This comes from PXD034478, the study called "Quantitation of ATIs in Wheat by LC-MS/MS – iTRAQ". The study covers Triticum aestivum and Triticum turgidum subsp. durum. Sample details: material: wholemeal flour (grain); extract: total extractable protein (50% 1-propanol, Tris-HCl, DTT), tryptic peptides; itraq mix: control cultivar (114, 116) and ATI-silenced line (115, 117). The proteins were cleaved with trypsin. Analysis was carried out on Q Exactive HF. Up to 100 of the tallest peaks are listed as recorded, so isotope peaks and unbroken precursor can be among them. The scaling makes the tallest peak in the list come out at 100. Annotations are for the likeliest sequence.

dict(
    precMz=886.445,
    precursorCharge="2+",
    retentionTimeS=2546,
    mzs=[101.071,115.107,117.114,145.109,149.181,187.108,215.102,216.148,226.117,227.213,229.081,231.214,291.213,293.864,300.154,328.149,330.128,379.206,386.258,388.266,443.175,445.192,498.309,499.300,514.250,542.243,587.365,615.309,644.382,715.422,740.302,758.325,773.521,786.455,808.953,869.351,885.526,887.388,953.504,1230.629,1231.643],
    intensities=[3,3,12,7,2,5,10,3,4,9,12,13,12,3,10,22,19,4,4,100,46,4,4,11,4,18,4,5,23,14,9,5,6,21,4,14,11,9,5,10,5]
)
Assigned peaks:
* 101.071 = Q immonium
* 115.107 = reporter ion
* 117.114 = reporter ion
* 145.109 = cleaved tag
* 187.108 = DV-CO internal
* 215.102 = DV internal
* 226.117 = QP internal
* 229.081 = b2
* 291.213 = y1
* 300.154 = a3
* 328.149 = b3
* 330.128 = DVD internal
* 388.266 = y2
* 443.175 = b4
* 445.192 = VDTE internal
* 499.300 = y3-NH3
* 514.250 = a5
* 542.243 = b5
* 587.365 = y4
* 644.382 = y5
* 715.422 = y6
* 740.302 = b7-H2O
* 786.455 = y7
* 869.351 = b8-H2O
* 1230.629 = y11
Assignment: (+42.01)-ADVDVDTEVAAGAQPK(+144.10)
Chance of being right: 99%
PTMs: acetylation on the N-terminus and an iTRAQ 4-plex tag on K16
Calculated mass: 1770.8758 Da
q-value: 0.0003
Source protein: 40S ribosomal protein S15 (TRITD_2Av1G124690, A0A9R1NSG3)
Protein positions: 2-17
Organism: Triticum turgidum
Stretches of unproven order: A1-D2, D6-V9, A13-Q14